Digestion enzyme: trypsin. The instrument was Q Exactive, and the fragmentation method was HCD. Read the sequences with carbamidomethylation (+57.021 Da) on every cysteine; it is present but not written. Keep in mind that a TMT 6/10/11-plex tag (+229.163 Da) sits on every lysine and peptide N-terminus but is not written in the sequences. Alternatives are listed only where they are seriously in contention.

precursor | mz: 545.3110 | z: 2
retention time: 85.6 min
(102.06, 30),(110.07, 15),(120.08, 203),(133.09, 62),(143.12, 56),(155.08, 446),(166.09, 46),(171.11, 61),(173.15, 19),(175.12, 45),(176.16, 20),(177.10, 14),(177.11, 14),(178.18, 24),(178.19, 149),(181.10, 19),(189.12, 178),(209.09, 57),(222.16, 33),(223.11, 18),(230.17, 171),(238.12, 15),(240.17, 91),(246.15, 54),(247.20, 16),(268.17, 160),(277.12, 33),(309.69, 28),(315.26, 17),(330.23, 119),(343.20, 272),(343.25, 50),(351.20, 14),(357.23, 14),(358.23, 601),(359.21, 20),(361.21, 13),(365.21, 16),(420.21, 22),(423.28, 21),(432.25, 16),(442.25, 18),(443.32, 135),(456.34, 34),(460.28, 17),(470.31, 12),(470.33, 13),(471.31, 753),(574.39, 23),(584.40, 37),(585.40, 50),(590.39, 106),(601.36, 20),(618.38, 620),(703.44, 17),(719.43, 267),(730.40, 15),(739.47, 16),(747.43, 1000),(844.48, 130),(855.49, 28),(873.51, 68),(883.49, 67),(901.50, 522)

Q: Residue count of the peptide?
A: Residues: 8.

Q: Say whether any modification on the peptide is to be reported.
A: No.

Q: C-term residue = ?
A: The residue is glycine (G).

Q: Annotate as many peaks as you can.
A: [(189.12, "y2 +LG"), (246.15, "y3 +G"), (343.20, "y4 +P"), (358.23, "b1 +Q"), (471.31, "b2 +I"), (618.38, "b3 +F"), (747.43, "b4 +E"), (844.48, "b5 +P"), (901.50, "b6 +G"), (171.11, "y2-H2O"), (601.36, "b3-NH3"), (730.40, "b4-NH3"), (883.49, "b6-H2O"), (330.23, "a1"), (443.32, "a2"), (590.39, "a3"), (719.43, "a4"), (873.51, "a6"), (155.08, "int PG"), (268.17, "int PGL"), (277.12, "int FE"), (102.06, "immonium E"), (120.08, "immonium F"), (230.17, "whole tag")]

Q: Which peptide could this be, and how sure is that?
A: QIFEPGLG (very high)

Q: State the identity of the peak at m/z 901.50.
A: Ion: b6. m/z: 901.50. Corresponds to the first 6 residues (QIFEPG), charge 1+.

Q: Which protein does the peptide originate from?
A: Calponin-1 (CNN1, P51911), residues 227 to 234.

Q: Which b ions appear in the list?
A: b1, b2, b3, b4, b5 and b6.